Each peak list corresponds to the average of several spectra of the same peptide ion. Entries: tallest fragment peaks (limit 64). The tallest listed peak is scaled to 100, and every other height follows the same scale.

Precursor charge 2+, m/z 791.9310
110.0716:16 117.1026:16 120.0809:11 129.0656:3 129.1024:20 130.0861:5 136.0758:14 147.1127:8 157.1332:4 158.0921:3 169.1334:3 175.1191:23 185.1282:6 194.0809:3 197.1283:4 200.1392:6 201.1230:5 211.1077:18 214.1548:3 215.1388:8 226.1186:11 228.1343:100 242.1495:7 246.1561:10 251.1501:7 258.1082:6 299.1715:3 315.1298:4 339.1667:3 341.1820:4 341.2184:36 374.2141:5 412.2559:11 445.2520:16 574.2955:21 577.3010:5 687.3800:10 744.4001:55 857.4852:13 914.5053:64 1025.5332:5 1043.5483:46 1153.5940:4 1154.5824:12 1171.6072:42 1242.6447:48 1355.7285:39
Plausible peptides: {"VQLAQEGLGIEAQAR": "99%"}
Mods: none
Calculated monoisotopic mass: 1581.8475 Da
Share of listed intensity explained: 81%
Protein's organism: Escherichia coli
Order not fixed by the main ion series: V1-Q2
Ions assigned:
110.0716 16 ?
117.1026 16 ?
120.0809 11 ?
129.0656 3 ?
129.1024 20 ?
130.0861 5 ?
136.0758 14 ?
147.1127 8 ?
157.1332 4 int. LA-CO
158.0921 3 y1-NH3
169.1334 3 ?
175.1191 23 y1
185.1282 6 int. LA
194.0809 3 ?
197.1283 4 ?
200.1392 6 a2
201.1230 5 ?
211.1077 18 b2-NH3
214.1548 3 int. QL-CO
215.1388 8 ?
226.1186 11 ?
228.1343 100 b2
242.1495 7 int. QL
246.1561 10 y2
251.1501 7 ?
258.1082 6 int. QE
299.1715 3 ?
315.1298 4 int. QEG
339.1667 3 ?
341.1820 4 ?
341.2184 36 b3
374.2141 5 y3
412.2559 11 b4
445.2520 16 y4
574.2955 21 y5
577.3010 5 y11-H2O++
687.3800 10 y6
744.4001 55 y7
857.4852 13 y8
914.5053 64 y9
1025.5332 5 y10-H2O
1043.5483 46 y10
1153.5940 4 y11-H2O
1154.5824 12 y11-NH3
1171.6072 42 y11
1242.6447 48 y12
1355.7285 39 y13

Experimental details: Taxon: Escherichia coli. The method of fragmentation was HCD.